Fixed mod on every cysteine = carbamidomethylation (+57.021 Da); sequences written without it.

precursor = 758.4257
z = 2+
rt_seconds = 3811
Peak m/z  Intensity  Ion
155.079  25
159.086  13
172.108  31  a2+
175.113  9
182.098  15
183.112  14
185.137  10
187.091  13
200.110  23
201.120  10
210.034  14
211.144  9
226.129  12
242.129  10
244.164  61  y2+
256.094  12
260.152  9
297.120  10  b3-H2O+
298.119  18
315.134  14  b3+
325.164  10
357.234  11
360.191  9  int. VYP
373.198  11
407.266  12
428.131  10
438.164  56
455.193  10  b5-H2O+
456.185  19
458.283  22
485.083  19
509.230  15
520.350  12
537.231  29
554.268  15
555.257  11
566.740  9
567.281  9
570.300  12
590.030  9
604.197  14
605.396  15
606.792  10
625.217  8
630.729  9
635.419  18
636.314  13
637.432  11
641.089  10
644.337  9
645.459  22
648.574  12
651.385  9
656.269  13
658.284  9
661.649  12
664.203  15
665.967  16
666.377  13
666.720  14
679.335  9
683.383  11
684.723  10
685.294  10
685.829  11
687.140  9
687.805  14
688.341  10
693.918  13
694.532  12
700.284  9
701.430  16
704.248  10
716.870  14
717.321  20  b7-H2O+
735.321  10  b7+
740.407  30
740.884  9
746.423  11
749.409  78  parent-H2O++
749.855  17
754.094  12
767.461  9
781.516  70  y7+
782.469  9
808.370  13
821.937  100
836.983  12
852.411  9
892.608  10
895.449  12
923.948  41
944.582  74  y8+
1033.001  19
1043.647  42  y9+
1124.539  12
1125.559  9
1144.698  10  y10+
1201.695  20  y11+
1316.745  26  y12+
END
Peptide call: QADGTVYPLITLPK
Probability correct: 99%
Close rivals: nothing close
Modified residues: none | Calculated mass: 1514.8344 Da | Bond coverage: 7 of 13 | Protein match: Uncharacterized protein (TGME49_217510, S8G8Y2) | Residues: 318-331 | Organism: Toxoplasma gondii

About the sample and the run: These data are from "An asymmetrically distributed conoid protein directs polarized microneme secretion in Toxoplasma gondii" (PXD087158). Species sampled: Toxoplasma gondii ME49. Sample details: extract: streptavidin enrichment of biotinylated proteins, in-gel tryptic digest. Cleavage enzyme: trypsin.